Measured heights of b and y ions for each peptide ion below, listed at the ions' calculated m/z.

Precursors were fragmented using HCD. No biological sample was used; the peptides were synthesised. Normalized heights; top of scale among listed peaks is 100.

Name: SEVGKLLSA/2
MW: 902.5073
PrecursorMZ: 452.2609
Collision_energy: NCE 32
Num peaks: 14
177.087 30 y2+
217.082 100 b2+
290.171 2 y3+
316.150 4 b3+
344.224 2 y7++
403.255 3 y4+
501.267 2 b5+
531.350 5 y5+
588.372 44 y6+
614.351 11 b6+
687.440 45 y7+
727.435 6 b7+
814.467 1 b8+
816.483 1 y8+

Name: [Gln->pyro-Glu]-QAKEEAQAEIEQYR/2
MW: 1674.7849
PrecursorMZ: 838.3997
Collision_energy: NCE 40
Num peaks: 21
175.119 64 y1+
183.076 16 b2+
311.171 26 b3+
338.182 28 y2+
440.214 100 b4+
466.241 67 y3+
541.262 9 b10++
569.257 23 b5+
595.283 46 y4+
640.294 11 b6+
708.367 62 y5+
751.344 3 b13++
768.352 3 b7+
837.410 41 y6+
839.389 2 b8+
908.447 82 y7+
968.432 3 b9+
1036.506 51 y8+
1107.543 78 y9+
1236.585 44 y10+
1365.628 23 y11+

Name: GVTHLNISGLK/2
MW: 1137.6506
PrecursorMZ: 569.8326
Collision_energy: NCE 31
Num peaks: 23
147.113 39 y1+
157.097 20 b2+
258.145 8 b3+
260.197 9 y2+
317.218 16 y3+
368.211 1 b7++
395.204 21 b4+
404.250 23 y4+
440.238 2 b9++
441.264 96 y8++
491.788 100 y9++
508.288 18 b5+
517.334 12 y5+
541.322 6 y10++
622.331 17 b6+
631.377 53 y6+
735.415 16 b7+
744.461 86 y7+
822.447 5 b8+
879.468 21 b9+
881.520 39 y8+
982.568 27 y9+
992.552 12 b10+

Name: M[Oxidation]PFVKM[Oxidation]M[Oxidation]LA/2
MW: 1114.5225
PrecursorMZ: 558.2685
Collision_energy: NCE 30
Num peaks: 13
203.139 55 y2+
245.095 69 b2+
350.174 24 y3+
392.164 62 b3+
457.203 28 b7++
484.751 76 y8++
491.232 59 b4+
513.745 100 b8++
625.305 81 y5+
724.373 48 y6+
766.363 29 b6+
871.442 74 y7+
968.494 33 y8+

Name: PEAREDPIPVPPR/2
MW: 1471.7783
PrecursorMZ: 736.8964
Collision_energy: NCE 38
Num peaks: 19
175.119 75 y1+
227.103 6 b2+
272.172 4 y2+
298.140 4 b3+
369.224 26 y3+
398.185 3 b7++
454.241 4 b4+
503.254 5 b9++
565.346 14 y5+
583.283 4 b5+
623.849 32 y11++
698.310 70 b6+
775.482 100 y7+
795.363 3 b7+
890.509 3 y8+
908.447 8 b8+
1019.552 9 y9+
1104.568 10 b10+
1298.674 5 b12+

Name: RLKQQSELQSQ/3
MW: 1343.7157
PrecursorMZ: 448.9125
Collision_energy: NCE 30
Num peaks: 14
147.076 100 y1+
234.108 95 y2+
270.192 23 b2+
327.706 4 b5++
398.287 11 b3+
435.743 63 b7++
492.285 70 b8++
526.346 12 b4+
556.315 32 b9++
599.831 21 b10++
654.405 21 b5+
741.437 10 b6+
870.479 26 b7+
983.563 11 b8+

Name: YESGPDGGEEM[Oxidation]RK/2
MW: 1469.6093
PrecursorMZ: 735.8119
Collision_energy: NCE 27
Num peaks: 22
293.113 18 b2+
303.214 2 y2+
380.145 6 b3+
411.692 2 y7++
437.167 3 b4+
450.249 4 y3+
517.732 14 y9++
546.243 22 y10++
579.292 5 y4+
589.759 100 y11++
649.246 19 b6+
654.280 14 y12++
662.759 2 b12++
706.268 1 b7+
708.334 2 y5+
765.356 4 y6+
822.377 36 y7+
892.332 2 b9+
937.404 3 y8+
1034.457 13 y9+
1091.479 6 y10+
1178.511 18 y11+